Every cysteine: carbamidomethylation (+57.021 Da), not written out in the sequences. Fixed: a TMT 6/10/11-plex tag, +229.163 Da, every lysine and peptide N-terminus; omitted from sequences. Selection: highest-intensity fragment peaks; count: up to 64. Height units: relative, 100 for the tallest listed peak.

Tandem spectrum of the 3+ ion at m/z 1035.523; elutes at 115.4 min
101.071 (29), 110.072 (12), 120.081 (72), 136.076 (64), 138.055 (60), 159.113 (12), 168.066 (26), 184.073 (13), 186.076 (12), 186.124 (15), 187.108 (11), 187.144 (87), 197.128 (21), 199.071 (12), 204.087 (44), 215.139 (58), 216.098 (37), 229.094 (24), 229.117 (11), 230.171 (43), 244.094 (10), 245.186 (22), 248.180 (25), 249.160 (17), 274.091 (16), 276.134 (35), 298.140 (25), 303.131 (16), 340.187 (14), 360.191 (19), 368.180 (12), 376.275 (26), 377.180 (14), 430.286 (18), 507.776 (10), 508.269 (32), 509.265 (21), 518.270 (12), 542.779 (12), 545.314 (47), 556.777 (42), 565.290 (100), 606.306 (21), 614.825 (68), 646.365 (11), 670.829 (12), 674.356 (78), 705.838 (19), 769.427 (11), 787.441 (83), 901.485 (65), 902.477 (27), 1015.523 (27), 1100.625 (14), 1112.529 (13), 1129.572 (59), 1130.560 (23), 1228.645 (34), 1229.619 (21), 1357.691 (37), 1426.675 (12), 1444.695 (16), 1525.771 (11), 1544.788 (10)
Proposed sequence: SIDELNNNVESVSQSSSSTFQYITLL
Conf.: 0.90
Modified residues: only the fixed ones | Molecular formula: C131[13C]4H215N32[15N]O50 | Calculated mass: 3103.5400 Da | Matched intensity: 39%
Annotated peaks: 245.186 (y2), 430.286 (b2), 545.314 (b3), 674.356 (b4), 787.441 (b5), 901.485 (b6), 1015.523 (b7), 1129.572 (b8), 1228.645 (b9), 1357.691 (b10), 769.427 (b5-H2O), 1525.771 (b12-H2O), 646.365 (a4), 303.131 (int SQS), 377.180 (int TFQ), 101.071 (imm(Q)), 120.081 (imm(F)), 136.076 (imm(Y)), 230.171 (intact tag)

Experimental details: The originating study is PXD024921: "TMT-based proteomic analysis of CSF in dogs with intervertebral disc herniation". The analysed material came from Canis lupus familiaris. Conditions of this sample: material: cerebrospinal fluid; multiplexed groups: intervertebral disc herniation and healthy control, with pooled internal standard. The proteins had been digested by trypsin. The data come from Q Exactive Plus.